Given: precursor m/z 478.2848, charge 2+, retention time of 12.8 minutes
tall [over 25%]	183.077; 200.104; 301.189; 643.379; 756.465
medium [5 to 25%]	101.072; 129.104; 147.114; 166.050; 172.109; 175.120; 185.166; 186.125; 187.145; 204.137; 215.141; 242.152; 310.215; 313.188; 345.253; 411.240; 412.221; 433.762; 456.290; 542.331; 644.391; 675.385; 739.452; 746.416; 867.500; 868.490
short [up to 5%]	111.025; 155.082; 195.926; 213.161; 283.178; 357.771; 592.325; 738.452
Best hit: AQITIQPGK 0.99
Modified residues: none | Molecular formula: C42H74N12O13 | Calculated mass: 954.5498 Da | Mass error: +5.5 ppm | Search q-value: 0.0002 | Neutral mass: 954.555 Da | Residues whose order the peaks leave open: A1-Q2, I5-Q6
Fragment assignments:
ion	m/z
imm Q	101.072
y1-H2O	129.104
y1	147.114
int PG	155.082
a2	172.109
b2-NH3	183.077
y2-H2O	186.125
int IT-CO	187.145
b2	200.104
y2	204.137
int IT	215.141
int QI	242.152
y3-H2O	283.178
y3	301.189
b3	313.188
y4-H2O	411.240
y4-NH3	412.221
y8-H2O++	433.762
y5	542.331
y6	643.379
y7-H2O	738.452
y7-NH3	739.452
y7	756.465
y8-NH3	867.500

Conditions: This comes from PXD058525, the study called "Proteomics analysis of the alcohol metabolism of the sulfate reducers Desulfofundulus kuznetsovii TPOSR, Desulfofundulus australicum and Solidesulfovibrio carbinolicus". Mid-exponential cells pelleted, sonicated, reduced (DTT), urea-denatured, acrylamide-alkylated, protein aggregation capture on magnetic beads, on-bead trypsin digestion, C8 cleanup; label-free nLC-MS/MS on Orbitrap Exploris 480. Sample details: material: cells; genotype: wild type; treatment: electron donor: ethanol; dose: 20 mM; medium: sulfate basal medium with cobalt and vitamin B12; time: mid-exponential phase. The proteins had been digested by trypsin. Recorded with HCD fragmentation (instrument: Orbitrap Exploris 480).